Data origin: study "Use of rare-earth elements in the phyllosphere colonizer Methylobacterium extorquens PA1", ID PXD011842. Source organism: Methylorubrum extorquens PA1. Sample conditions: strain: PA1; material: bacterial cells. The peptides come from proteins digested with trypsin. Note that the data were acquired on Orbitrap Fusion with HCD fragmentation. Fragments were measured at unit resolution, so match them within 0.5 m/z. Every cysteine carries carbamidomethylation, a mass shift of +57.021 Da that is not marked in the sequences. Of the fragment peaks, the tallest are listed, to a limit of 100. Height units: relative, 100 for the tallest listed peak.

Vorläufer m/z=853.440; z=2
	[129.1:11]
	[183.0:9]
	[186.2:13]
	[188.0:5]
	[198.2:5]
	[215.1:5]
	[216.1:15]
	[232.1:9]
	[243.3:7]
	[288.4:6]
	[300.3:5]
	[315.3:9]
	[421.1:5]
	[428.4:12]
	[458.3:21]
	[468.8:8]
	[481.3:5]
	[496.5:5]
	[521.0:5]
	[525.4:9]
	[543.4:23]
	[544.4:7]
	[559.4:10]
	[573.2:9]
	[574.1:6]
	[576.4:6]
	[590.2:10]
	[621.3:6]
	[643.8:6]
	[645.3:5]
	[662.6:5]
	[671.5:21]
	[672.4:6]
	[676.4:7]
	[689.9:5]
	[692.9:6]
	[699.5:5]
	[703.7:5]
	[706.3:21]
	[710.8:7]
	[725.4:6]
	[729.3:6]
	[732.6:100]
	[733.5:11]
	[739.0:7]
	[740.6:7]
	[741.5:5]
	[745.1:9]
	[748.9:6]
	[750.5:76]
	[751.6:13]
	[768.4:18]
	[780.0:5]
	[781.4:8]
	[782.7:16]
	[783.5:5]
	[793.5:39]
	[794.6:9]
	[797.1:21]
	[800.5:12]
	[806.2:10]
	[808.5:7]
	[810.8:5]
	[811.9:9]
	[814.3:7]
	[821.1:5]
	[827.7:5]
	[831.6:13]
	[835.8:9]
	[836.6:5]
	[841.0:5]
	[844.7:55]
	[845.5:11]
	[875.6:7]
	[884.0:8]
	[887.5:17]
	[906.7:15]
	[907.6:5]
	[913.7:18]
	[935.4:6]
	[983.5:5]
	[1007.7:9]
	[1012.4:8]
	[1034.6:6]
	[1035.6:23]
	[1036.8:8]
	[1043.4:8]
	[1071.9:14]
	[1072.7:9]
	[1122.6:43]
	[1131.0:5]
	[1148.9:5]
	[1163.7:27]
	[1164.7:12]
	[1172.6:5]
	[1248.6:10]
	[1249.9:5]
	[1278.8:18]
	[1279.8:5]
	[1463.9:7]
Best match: IEGKDKEISFTPEGR
Estimated probability: 0.99
Also possible: n/a
Chemical formula: C74H120N20O26
Theoretical neutral mass: 1704.8683 Da
Intensity explained: 45%
Bond coverage: 11 of 14
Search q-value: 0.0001
Observed mass: 1704.865 Da
Interpreted peaks:
b(2) 243.3
b(3) 300.3
b(4) 428.4
y(4) 458.3
b(5)-H2O 525.4
b(5) 543.4
b(5) 13C 544.4
y(5) 559.4
b(6) 671.5
b(6) 13C 672.4
y(6) 706.3
y(13) 2+ 732.6
y(7) 793.5
y(7) 13C 794.6
y(14) 2+ 797.1
b(7) 800.5
precursor-H2O 2+ 844.7
y(8) 906.7
y(8) 13C 907.6
b(8) 913.7
b(9)-NH3 983.5
y(9) 1035.6
y(9) 13C 1036.8
y(10) 1163.7
y(10) 13C 1164.7
b(11) 1248.6
y(11) 1278.8
y(11) 13C 1279.8
y(13) 1463.9